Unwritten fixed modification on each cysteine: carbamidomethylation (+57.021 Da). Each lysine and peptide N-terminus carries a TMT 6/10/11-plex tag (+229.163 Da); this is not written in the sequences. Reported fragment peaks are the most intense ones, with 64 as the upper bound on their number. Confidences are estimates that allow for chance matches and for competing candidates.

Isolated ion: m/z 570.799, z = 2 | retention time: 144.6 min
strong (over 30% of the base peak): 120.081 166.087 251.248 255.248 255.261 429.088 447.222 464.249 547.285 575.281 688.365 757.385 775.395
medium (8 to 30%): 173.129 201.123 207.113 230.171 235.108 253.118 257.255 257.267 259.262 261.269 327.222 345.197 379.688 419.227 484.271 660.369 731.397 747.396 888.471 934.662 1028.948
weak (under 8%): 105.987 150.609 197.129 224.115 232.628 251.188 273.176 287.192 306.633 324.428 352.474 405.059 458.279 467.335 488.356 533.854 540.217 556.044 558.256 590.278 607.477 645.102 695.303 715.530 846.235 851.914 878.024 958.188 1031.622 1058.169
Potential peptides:
#1 GCQLSLSF (secure)
Modified residues: only the fixed ones | Monoisotopic mass: 1139.5848 Da | Explained intensity: 45% | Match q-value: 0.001 | Protein match: Kynureninase (KYNU, A0A3Q2EKS6) | Position in protein: 400-407 | Neutral mass: 1139.583 Da | Order taken from the database: none
Annotation: 575.281: b3; 166.087: y1; 120.081: immonium F; 688.365: b4; 775.395: b5; 547.285: a3; 447.222: b2; 757.385: b5-H2O; 230.171: whole tag; 660.369: a4; 253.118: y2; 419.227: a2; 173.129: internal-LS-CO; 201.123: internal-LS; 235.108: y2-H2O; 287.192: b1; 558.256: b3-NH3

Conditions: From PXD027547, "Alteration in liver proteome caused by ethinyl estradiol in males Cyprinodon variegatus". Sample species: Cyprinodon variegatus. Recorded for this sample: run type: fraction series; material: liver; sex: male; TMT mix: 5 ethinyl estradiol 100 ng/L pools and 5 solvent control (DMSO) pools; time: 7 days exposure. Protease: trypsin. The peptides were measured on LTQ Orbitrap Elite.